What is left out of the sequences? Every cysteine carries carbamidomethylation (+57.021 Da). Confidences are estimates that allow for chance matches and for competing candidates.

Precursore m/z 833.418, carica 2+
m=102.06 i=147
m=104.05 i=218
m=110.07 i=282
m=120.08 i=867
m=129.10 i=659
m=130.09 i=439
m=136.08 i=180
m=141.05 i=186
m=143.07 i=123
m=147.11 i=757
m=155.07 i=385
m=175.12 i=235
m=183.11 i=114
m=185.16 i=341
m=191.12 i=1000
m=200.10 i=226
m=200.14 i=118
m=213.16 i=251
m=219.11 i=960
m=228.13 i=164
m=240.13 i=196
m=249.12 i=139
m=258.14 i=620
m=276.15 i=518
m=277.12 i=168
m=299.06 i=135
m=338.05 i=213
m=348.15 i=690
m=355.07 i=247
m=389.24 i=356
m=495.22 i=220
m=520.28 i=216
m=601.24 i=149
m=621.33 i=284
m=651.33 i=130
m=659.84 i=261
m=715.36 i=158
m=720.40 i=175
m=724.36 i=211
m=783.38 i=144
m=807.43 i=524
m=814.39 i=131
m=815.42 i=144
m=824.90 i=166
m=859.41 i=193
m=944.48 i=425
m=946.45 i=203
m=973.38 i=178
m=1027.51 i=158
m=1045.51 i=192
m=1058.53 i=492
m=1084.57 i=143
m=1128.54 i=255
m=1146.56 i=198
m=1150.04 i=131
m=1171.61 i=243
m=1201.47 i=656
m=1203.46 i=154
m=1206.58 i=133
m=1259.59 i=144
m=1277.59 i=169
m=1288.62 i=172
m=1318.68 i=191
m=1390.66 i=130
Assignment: AFEFLNHSVTMLEK
Conf.: firm, 99%
Other contenders: n/a
Mods: none; Formula: C76H116N18O22S; Monoisotopic mass: 1664.8232 Da; Cleavages seen: 12 of 13; Observed mass: 1664.821 Da
Fragment assignments:
191.12	a(2)
219.11	b(2)
120.08	immonium F
147.11	y(1)
348.15	b(3)
129.10	y(1)-H2O
258.14	y(2)-H2O
807.43	y(7)
276.15	y(2)
1058.53	y(9)
130.09	y(1)-NH3
944.48	y(8)
389.24	y(3)
621.33	y(5)
110.07	immonium H
659.84	y(11) 2+
1128.54	b(10)-H2O
1171.61	y(10)
495.22	b(4)
104.05	immonium M
520.28	y(4)
724.36	y(12) 2+
946.45	b(8)
1146.56	b(10)
859.41	b(7)
1045.51	b(9)
1318.68	y(11)
720.40	y(6)
1277.59	b(11)
277.12	int(FE)
824.90	precursor-NH3 2+
228.13	int(LN)
1027.51	b(9)-H2O
715.36	y(12)-H2O 2+
102.06	immonium E
1259.59	b(11)-H2O
249.12	int(FE-CO)
651.33	y(11)-NH3 2+
200.14	int(LN-CO)

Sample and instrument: Sample organism: Homo sapiens. Recorded for this sample: material: ejaculated spermatozoa. Peptides were generated by digestion with trypsin. Precursors were fragmented using HCD.